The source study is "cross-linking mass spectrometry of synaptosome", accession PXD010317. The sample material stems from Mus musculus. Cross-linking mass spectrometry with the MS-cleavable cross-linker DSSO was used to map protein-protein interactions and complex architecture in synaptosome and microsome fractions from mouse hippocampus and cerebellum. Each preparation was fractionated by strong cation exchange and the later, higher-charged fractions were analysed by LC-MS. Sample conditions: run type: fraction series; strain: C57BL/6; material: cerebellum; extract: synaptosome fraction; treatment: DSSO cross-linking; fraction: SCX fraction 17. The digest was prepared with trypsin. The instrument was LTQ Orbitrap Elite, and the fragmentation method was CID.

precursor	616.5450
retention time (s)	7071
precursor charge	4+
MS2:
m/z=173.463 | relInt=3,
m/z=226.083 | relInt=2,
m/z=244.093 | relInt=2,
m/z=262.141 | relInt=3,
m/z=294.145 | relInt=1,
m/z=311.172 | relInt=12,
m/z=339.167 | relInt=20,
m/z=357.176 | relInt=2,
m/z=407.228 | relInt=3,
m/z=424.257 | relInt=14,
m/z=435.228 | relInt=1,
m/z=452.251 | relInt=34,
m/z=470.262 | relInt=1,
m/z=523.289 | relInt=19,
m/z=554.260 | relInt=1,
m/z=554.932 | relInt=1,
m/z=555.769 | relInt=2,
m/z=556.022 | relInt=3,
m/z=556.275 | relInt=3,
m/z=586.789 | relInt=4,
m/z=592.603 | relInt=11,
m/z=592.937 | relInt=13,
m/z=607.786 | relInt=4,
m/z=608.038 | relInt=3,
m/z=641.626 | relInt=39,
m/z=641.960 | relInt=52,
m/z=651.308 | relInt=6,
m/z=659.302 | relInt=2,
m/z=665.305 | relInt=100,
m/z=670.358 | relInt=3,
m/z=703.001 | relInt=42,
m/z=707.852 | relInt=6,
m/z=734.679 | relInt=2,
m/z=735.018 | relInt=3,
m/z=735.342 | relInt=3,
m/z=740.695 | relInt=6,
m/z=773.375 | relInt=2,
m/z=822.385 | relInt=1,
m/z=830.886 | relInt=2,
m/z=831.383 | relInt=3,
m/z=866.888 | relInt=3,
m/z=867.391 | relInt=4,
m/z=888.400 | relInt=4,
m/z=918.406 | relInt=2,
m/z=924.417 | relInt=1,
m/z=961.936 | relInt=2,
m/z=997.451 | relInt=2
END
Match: ENIIAFDDMIEPYRLHEDDK (confidence 99%)
Formula: C108H163N27O37S
Precursor mass error: +3.4 ppm
Share of listed intensity explained: 87%
Stretches of unproven order: E1-N2, P12-D18, D19-K20
Marked peaks: y16^3+ = 665.305; y15^3+ isotope = 641.960; y17^3+ = 703.001; y15^3+ = 641.626; b4-H2O = 452.251; b3-H2O = 339.167; b5-H2O = 523.289; y14^3+ isotope = 592.937; y14^3+ = 592.603; y10^2+ = 651.308; y18^3+ = 740.695; y11^2+ = 707.852; y9^2+ = 586.789; y14^2+ = 888.400; y18^4+ 2nd isotope = 556.275; b6-H2O = 670.358; y13^2+ isotope = 831.383; b18^3+ isotope = 735.018; y2 = 262.141; y18^4+ isotope = 556.022; b2-H2O = 226.083; y13^2+ = 830.886; y15^2+ = 961.936; y18^4+ = 555.769; b3 = 357.176; b2 = 244.093; y16^2+ = 997.451; b18^3+ = 734.679; y12^2+ = 773.375; y13^3+ = 554.260; b4 = 470.262